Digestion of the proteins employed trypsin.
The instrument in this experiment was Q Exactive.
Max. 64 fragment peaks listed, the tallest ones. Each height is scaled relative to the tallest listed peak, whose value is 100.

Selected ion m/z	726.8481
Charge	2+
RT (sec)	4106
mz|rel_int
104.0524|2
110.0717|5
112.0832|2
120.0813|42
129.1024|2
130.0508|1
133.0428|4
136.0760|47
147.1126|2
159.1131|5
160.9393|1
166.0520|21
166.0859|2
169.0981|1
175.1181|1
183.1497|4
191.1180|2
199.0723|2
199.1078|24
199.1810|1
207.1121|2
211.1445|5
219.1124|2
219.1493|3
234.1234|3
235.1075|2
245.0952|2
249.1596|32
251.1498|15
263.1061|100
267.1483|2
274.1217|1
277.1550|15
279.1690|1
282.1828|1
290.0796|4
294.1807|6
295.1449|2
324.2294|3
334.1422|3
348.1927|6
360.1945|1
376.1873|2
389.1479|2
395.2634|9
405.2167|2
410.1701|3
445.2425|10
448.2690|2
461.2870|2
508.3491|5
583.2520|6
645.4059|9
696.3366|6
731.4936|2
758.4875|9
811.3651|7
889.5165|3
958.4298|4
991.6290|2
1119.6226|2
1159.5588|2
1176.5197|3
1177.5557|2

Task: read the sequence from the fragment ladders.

The precursor, m/z 726.8481 with charge state 2+, has neutral mass 1451.682 Da.

Beginning at water plus a proton (19.018), read the y ions from the C-terminus:
y1 147.1126: +128.0948 = K
y2 294.1807: +147.0681 = F
y4 583.2520: +289.0713 = tentatively C(+57.02) + E, order unknown
y5 696.3366: +113.0846 = L/I
y6 811.3651: +115.0285 = D
y7 958.4298: +147.0647 = F
y9 1176.5197: +218.0899 = tentatively A + F, or A + M(+15.99), or M + S, order unknown
Mass difference, last y ion to MH+: 276.17 = residues left unassigned

b-ion series, N-terminus onward, starting at 1.007 (a proton):
b2 277.1550: +276.1477 = tentatively L/I + Y, order unknown
b3 348.1927: +71.0377 = A

From b 348.1927, y 958.4298 and the neutral mass: 147.07 = F

Partial sequence: {276.1477}AFFDL{289.0713}FK. Leu and Ile weigh the same, so both are written L.

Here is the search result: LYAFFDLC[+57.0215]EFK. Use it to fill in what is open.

276.1477 Da is LY, whose residues add up to 276.147.
289.0713 Da is C[+57.0215]E, whose residues add up to 289.073.
Peptide mass: 1451.680 Da (calculated).

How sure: 0.99
Annotation: Y immonium (136.0760); F immonium (120.0813); a2 (249.1596); b2 (277.1550); y6 (811.3651); y2 (294.1807); b3 (348.1927); y5 (696.3366); y4 (583.2520); C(cam) immonium (133.0428); y7 (958.4298); y9 (1176.5197); internal FFD (410.1701); y1 (147.1126); y3-H2O (405.2167); y1-H2O (129.1024); internal FDL (376.1873); internal DLC[+57.0215] (389.1479)